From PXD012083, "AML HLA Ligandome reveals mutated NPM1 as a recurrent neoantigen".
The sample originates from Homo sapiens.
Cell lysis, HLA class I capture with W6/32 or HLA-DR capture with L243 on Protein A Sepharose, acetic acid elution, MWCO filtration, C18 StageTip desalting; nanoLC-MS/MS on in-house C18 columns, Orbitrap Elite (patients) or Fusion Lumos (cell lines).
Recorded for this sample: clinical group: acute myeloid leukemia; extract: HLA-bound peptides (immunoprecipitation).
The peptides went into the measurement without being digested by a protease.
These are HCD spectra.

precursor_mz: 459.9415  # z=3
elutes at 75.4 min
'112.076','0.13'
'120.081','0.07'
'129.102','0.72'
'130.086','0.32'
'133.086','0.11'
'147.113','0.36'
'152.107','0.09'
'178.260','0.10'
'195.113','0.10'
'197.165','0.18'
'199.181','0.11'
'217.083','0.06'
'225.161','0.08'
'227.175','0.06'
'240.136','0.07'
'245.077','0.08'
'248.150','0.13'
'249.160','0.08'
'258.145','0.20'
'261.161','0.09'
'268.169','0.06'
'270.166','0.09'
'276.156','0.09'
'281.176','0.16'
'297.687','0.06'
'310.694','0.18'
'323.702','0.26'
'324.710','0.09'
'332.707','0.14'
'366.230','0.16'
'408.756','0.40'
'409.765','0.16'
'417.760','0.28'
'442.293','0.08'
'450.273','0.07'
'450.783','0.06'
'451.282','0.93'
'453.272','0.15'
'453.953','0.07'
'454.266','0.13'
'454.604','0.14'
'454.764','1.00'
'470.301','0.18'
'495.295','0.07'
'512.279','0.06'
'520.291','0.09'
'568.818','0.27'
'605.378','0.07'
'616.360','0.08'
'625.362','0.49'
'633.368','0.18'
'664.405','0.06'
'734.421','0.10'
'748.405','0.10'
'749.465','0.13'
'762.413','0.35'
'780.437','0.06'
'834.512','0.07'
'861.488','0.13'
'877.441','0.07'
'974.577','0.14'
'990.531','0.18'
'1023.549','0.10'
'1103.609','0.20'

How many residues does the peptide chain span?
11 amino acid residues.

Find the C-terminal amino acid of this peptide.
K, lysine.

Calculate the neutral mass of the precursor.
1376.803 Da; that is (m/z − 1.00728) times 3.

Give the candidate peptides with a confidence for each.
- KLLDIRSYLEK (secure, 99%)

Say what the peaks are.
ion	m/z
y1	147.113
y2	276.156
y7++	454.764
y8	1023.549
y8++	512.279
y9++	568.818
y10++	625.362
b4	470.301
b8++	495.295
b10++	616.360
y1-H2O	129.102
y1-NH3	130.086
y2-H2O	258.145
b2-NH3	225.161
b4-NH3	453.272
p-NH3+++	454.266
int IRSY	520.291
p-NH3+++ iso1	454.604

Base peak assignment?
The peak at m/z 454.764 is assigned to y7++, which represents the last 7 residues (IRSYLEK), charge 2+.

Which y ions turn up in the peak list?
y1, y2, y7, y8, y9 and y10.